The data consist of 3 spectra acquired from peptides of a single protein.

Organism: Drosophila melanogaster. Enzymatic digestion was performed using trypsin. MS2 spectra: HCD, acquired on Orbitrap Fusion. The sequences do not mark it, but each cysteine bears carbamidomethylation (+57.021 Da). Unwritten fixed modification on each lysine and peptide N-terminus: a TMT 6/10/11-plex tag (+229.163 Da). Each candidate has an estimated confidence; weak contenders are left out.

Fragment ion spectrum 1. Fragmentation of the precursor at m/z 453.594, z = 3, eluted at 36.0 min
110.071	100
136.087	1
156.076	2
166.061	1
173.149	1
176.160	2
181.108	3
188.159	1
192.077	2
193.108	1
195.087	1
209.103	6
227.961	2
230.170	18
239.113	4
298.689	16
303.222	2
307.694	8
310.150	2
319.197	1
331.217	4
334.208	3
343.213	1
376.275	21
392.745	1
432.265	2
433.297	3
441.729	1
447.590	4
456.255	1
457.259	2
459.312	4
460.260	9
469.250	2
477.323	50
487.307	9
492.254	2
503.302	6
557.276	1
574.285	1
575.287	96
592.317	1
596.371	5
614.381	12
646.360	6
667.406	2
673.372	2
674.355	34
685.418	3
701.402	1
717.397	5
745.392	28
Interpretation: TEDVAHTK [99%]
Annotated peaks: 110.071 [immonium H]; 575.287 [b3]; 477.323 [y2]; 674.355 [b4]; 745.392 [b5]; 376.275 [y1]; 230.170 [whole tag]; 298.689 [y3-18^2+]; 614.381 [y3]; 460.260 [b2]; 307.694 [y3^2+]; 646.360 [a4]; 209.103 [int(AH)]; 717.397 [a5]; 596.371 [y3-18]; 459.312 [y2-18]; 239.113 [int(HT)]; 331.217 [b1]; 447.590 [prec-18^3+]; 685.418 [y4]; 334.208 [y4-18^2+]; 181.108 [int(AH-28)]; 310.150 [int(AHT)]; 492.254 [b7^2+]; 432.265 [a2]; 303.222 [a1]; 667.406 [y4-18]; 557.276 [b3-18]; 441.729 [b6^2+]; 343.213 [y4^2+]; 392.745 [y5^2+]

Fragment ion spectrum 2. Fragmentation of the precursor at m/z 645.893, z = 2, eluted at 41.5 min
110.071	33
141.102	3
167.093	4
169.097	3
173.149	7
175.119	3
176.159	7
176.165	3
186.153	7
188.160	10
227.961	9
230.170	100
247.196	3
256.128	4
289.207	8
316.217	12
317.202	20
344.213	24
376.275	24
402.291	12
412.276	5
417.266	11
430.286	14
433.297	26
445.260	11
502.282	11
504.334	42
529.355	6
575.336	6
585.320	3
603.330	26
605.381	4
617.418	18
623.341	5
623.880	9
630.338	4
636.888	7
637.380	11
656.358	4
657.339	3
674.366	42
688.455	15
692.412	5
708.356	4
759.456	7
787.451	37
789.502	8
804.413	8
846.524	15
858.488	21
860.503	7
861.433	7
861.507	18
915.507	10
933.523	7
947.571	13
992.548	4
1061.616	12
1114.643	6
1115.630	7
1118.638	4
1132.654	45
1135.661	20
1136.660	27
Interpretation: NTGTAIAGK [99%]
Annotated peaks: 230.170 [whole tag]; 504.334 [y3]; 674.366 [b5]; 787.451 [b6]; 433.297 [y2]; 603.330 [b4]; 376.275 [y1]; 344.213 [b1]; 858.488 [b7]; 617.418 [y4]; 846.524 [y7]; 688.455 [y5]; 947.571 [y8]; 316.217 [a1]; 445.260 [b2]; 417.266 [a2]; 502.282 [b3]; 637.380 [prec-17^2+]; 915.507 [b8]; 789.502 [y6]; 759.456 [a6]; 636.888 [prec-18^2+]; 575.336 [a4]; 656.358 [b5-18]; 657.339 [b5-17]; 585.320 [b4-18]

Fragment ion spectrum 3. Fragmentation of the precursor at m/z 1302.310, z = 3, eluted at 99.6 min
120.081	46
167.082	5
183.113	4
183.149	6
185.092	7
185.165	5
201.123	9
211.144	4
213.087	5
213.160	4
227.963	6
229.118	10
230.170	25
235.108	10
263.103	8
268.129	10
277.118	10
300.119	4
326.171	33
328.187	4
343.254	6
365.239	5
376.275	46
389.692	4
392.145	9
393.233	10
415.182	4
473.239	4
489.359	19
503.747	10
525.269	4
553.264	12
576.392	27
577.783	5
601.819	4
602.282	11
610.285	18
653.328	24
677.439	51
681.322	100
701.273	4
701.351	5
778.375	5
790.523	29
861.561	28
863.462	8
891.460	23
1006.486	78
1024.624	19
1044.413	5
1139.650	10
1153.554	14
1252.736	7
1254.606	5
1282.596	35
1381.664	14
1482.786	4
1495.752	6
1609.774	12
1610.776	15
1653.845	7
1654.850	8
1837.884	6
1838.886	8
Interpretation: YCGAPIDFEVIDIDPSTEGNDDLDYAITSIK [99%]
Annotated peaks: 681.322 [b4]; 1006.486 [b7]; 677.439 [y4]; 120.081 [immonium F]; 376.275 [y1]; 1282.596 [b9]; 326.171 [int(PID)]; 790.523 [y5]; 861.561 [y6]; 576.392 [y3]; 230.170 [whole tag]; 653.328 [a4]; 891.460 [b6]; 489.359 [y2]; 1024.624 [y7]; 610.285 [b3]; 1610.776 [b12 isotope]; 1381.664 [b10]; 1153.554 [b8]; 1609.774 [b12]; 553.264 [b2]; 602.282 [int(PIDFE)]; 393.233 [b1]; 277.118 [int(FE)]; 229.118 [int(ID)]; 235.108 [int(YA)]; 1139.650 [y8]; 392.145 [int(DFE)]; 201.123 [int(SI)]; 1838.886 [b14 isotope]; 863.462 [a6]; 263.103 [int(DF)]; 1654.850 [y13 isotope]; 185.092 [int(PS)]; 1252.736 [y9]; 1653.845 [y13]; 1837.884 [b14]; 183.149 [int(PI-28)]; 1254.606 [a9]; 185.165 [int(VI-28)]; 365.239 [a1]; 167.082 [int(PS-18)]; 778.375 [b5]; 701.351 [int(PIDFEV)]; 213.087 [int(DP)]; 415.182 [int(PSTE)]; 473.239 [int(PIDF)]; 1482.786 [y11]; 213.160 [int(VI)]; 525.269 [a2]; 183.113 [int(SI-18)]; 211.144 [int(PI)]; 300.119 [int(DPS)]; 328.187 [int(VID)]

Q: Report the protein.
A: Isocitrate dehydrogenase (NAD(+)) 3 non-catalytic subunit gamma, isoform A (Idh3g, Q8MT18).

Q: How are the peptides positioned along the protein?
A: TEDVAHTK (30-37), YCGAPIDFEVIDIDPSTEGNDDLDYAITSIK (82-112), NTGTAIAGK (315-323).

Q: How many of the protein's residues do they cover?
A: They cover 12% of the protein, 48 of its 402 residues.